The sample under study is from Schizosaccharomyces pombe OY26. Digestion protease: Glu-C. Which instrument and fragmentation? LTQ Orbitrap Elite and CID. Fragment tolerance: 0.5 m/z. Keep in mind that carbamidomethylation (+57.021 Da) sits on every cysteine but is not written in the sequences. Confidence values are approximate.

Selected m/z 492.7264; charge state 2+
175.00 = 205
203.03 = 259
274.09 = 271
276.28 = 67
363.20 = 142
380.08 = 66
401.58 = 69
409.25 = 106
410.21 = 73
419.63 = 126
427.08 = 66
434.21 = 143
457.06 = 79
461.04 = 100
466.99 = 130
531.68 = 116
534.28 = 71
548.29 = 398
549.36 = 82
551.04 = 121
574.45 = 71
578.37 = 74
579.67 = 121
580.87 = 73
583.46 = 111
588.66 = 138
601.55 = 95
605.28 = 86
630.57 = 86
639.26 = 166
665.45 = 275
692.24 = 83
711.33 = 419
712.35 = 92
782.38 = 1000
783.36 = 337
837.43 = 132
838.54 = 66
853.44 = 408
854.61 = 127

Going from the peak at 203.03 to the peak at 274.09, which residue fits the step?
The gap amounts to 71.06; the matching residue is alanine (A) at residue mass 71.04.

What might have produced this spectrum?
- MAAYNASKE [almost certain]

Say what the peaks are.
175.00 → a2
203.03 → b2
274.09 → b3
276.28 → y2
363.20 → y3
427.08 → y8++
434.21 → y4
534.28 → b5-NH3
548.29 → y5
549.36 → y5 iso1
605.28 → b6-NH3
692.24 → b7-NH3
711.33 → y6
712.35 → y6 iso1
782.38 → y7
783.36 → y7 iso1
837.43 → b8
838.54 → b8 iso1
853.44 → y8
854.61 → y8 iso1

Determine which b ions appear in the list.
b2, b3 and b8.

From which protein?
HMG box-containing protein C28F2.11 (SPBC28F2.11, Q9USU7), residues 183 to 191.

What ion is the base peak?
The peak at m/z 782.38 is assigned to y7, which represents the last 7 residues (AYNASKE), charge 1+.